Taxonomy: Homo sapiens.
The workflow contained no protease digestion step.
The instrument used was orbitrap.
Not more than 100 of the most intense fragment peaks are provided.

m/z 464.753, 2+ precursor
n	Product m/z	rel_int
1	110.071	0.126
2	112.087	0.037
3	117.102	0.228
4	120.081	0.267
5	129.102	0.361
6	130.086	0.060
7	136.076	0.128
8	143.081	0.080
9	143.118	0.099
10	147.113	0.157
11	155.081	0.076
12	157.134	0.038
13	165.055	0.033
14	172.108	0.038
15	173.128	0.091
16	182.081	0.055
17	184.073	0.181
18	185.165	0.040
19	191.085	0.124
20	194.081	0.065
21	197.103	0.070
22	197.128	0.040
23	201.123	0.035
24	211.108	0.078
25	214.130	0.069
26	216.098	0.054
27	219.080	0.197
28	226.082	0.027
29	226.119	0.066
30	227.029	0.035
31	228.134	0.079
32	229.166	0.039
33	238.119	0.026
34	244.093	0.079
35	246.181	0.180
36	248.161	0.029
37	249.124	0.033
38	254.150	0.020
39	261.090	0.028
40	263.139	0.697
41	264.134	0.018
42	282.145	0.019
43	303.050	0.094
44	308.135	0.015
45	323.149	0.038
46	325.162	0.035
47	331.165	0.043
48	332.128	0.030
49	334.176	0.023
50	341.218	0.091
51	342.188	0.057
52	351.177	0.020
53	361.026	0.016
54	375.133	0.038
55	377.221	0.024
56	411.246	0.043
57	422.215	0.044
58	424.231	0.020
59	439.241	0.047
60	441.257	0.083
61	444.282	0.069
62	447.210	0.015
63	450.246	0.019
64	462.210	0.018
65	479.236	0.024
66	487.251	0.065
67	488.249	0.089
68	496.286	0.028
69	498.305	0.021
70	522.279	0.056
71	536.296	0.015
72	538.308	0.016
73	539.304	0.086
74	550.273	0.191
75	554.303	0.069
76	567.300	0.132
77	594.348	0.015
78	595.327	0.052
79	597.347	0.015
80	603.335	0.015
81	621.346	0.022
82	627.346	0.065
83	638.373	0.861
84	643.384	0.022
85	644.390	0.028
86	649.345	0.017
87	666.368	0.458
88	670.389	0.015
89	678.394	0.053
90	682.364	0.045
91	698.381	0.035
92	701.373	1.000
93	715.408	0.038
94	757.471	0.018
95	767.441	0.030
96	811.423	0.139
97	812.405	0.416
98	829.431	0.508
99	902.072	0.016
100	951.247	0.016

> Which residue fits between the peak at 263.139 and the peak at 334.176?
They sit 71.037 apart, and that matches alanine (A) (residue mass 71.037).

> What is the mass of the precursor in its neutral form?
Mass (neutral) 927.491 Da, computed as (m/z − 1.00728) × 2.

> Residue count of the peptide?
It has 9 residues.

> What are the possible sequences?
  VQGRPGAPF (prob. 99%)

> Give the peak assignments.
* 701.373 = y7+
* 638.373 = a7+
* 263.139 = y2+
* 829.431 = y8+
* 666.368 = b7+
* 812.405 = y8-NH3+
* 120.081 = imm. F
* 488.249 = y5+
* 441.257 = b4+
* 228.134 = b2+
* 211.108 = b2-NH3+
* 226.119 = int. PGA
* 342.188 = int. QGR
* 595.327 = b6+
* 439.241 = int. QGRP
* 112.087 = imm. R-NH3
* 334.176 = y3+
* 424.231 = b4-NH3+
* 649.345 = b7-NH3+
* 538.308 = b5+

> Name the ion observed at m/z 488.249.
For m/z 488.249, the assignment is y5+: the last 5 residues (PGAPF), charge 1+.